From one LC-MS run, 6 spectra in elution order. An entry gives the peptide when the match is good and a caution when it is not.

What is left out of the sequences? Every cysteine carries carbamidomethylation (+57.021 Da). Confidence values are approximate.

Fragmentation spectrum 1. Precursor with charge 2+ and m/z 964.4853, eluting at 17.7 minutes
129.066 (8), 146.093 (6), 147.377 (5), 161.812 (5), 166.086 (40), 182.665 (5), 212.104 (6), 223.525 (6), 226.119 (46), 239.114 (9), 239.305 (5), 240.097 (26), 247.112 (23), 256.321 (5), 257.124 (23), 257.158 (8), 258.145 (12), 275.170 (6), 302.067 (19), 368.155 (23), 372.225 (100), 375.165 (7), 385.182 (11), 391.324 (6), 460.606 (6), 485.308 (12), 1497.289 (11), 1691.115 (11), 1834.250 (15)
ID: VM(ox)QQQQQATQQQLPQK (confidence 85%)
Elemental formula: C79H134N26O28S
Precursor mass error: -1.1 ppm
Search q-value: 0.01
Peak assignments:
y2 275.170
y3 372.225
y4 485.308
b2 247.112
b3 375.165
y2-NH3 258.145
int. QQQ 385.182

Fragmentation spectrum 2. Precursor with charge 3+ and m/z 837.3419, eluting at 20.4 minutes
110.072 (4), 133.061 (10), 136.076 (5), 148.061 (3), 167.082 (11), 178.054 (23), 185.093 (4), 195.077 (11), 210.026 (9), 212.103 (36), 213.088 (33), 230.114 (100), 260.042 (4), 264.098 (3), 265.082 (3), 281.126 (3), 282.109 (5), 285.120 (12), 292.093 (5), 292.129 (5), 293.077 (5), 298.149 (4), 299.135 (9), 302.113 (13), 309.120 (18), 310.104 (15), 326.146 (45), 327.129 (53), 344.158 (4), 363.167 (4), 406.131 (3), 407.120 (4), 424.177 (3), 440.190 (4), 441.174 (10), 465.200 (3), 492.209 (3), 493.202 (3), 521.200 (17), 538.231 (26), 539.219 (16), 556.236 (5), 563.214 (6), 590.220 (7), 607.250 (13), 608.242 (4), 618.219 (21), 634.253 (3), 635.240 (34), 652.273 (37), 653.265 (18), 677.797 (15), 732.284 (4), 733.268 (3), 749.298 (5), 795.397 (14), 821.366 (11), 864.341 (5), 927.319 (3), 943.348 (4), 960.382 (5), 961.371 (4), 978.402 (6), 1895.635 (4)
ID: no reliable match

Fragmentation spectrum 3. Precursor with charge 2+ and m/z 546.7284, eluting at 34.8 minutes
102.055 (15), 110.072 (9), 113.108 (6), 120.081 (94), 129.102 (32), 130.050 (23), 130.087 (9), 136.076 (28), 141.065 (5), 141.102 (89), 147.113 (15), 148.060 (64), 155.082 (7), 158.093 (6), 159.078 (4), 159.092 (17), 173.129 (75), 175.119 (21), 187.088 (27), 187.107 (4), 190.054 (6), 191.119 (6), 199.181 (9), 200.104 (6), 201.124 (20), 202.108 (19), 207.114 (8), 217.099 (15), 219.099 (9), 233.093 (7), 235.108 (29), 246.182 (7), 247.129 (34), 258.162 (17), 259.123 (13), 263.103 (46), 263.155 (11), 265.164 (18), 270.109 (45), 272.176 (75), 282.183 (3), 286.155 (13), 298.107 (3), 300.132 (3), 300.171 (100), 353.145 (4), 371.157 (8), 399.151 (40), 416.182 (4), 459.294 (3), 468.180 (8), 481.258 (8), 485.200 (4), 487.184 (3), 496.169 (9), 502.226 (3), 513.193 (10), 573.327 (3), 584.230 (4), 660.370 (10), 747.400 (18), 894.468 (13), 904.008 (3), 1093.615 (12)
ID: no peptide assigned

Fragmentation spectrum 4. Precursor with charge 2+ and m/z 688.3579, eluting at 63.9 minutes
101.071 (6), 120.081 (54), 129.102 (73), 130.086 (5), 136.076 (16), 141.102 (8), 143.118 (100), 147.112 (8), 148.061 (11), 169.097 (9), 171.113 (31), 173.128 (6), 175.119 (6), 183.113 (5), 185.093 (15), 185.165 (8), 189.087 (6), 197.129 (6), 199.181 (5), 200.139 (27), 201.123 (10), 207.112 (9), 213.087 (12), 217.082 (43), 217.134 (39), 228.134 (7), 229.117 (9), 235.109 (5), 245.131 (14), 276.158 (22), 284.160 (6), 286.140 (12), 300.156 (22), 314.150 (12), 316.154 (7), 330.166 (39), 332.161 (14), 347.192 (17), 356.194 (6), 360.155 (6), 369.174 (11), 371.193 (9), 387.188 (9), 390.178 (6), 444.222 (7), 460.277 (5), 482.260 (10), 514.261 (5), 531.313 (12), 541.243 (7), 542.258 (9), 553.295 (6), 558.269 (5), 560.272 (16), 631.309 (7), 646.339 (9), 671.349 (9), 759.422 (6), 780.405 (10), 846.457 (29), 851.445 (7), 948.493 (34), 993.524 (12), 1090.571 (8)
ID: no reliable match

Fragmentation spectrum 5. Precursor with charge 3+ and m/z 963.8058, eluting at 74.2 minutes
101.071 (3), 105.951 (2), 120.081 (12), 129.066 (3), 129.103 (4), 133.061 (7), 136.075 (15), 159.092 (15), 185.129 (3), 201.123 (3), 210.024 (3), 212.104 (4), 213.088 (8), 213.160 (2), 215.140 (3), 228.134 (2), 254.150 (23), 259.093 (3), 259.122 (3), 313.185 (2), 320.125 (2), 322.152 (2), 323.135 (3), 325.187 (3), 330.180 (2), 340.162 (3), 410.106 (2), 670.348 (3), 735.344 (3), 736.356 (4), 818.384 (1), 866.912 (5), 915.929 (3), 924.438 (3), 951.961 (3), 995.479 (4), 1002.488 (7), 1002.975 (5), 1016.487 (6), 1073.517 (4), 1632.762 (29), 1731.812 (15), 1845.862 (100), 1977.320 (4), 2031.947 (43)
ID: no reliable match

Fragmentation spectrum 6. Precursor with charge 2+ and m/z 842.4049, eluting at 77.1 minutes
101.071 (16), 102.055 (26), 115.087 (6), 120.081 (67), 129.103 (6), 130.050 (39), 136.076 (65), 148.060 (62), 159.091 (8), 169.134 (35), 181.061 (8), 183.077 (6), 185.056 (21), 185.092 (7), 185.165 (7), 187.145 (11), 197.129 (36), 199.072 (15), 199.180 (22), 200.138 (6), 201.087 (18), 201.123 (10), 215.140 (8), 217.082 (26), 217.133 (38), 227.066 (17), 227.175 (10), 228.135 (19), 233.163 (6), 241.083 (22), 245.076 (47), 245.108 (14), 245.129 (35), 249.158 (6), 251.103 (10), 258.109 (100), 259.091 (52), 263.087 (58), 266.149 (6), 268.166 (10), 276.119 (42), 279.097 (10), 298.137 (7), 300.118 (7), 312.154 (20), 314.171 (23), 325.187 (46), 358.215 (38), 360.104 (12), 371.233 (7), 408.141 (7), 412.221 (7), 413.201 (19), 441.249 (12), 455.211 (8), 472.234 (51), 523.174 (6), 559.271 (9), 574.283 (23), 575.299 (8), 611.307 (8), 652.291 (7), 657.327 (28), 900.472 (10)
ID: unassigned

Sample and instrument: Sampled organism(s): Mus musculus. The study asks whether obesity and type 2 diabetes-like metabolic conditions increase glycation, glycoxidation and carbonylation of proteins in antigen presenting cells. Dendritic cells were isolated from leptin-deficient Ob/Ob mice and age-matched C57BL/6 controls in biological triplicates, and label-free bottom-up proteomics mapped redox-mediated post-translational modifications. Splenic dendritic cells (Flt3-L expanded) lysed; reduced (TCEP), alkylated (iodoacetamide), digested with Lys-C, trypsin and Glu-C; C18 desalted. Easy nLC 1000, 120 min gradient, Q Exactive HF positive DDA top15 HCD; technical duplicates. enzyme=trypsin. These spectra were measured on Q Exactive HF.